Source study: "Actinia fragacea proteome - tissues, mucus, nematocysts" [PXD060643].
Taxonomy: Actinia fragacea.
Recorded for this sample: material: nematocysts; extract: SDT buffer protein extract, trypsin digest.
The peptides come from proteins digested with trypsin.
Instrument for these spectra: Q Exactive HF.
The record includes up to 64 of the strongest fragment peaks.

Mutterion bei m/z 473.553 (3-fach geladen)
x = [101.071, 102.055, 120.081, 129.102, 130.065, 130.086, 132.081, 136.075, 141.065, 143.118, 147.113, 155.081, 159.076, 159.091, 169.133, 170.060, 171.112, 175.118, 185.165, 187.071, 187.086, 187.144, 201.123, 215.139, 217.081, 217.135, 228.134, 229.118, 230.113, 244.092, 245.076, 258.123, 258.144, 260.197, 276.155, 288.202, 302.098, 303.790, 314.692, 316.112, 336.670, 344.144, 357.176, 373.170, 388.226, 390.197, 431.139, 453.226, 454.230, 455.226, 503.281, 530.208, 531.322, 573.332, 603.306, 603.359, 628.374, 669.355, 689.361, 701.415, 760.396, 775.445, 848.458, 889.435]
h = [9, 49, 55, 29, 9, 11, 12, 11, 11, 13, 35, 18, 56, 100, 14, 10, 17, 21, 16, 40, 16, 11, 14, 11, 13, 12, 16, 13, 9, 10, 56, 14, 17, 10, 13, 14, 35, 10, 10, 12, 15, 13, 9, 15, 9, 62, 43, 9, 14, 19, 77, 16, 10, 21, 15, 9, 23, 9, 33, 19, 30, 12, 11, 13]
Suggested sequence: DADEVEAWINEK
ID confidence: secure, 99%
Modifications: none
Chemical formula: C61H91N15O24
Explained intensity: 64%
Backbone bonds with an ion: 10 of 11
Precursor neutral mass: 1417.637 Da
Stretches of unproven order: D1-A2
Annotation: 102.06 imm. E, 129.10 y1-H2O, 130.09 y1-NH3, 147.11 y1, 159.08 a2, 159.09 imm. W, 187.07 b2, 187.09 y3-NH3++, 201.12 internal-EV-CO, 217.08 internal-DE-CO, 228.13 internal-IN, 229.12 internal-EV, 244.09 internal-NE, 245.08 internal-DE, 258.12 internal-AW, 258.14 y2-H2O, 276.16 y2, 302.10 b3, 316.11 internal-ADE, 336.67 y5-NH3++, 344.14 internal-DEV, 357.18 internal-INE, 373.17 y3-NH3, 390.20 y3, 431.14 b4, 503.28 y4, 530.21 b5, 689.36 y5, 760.40 y6, 889.44 y7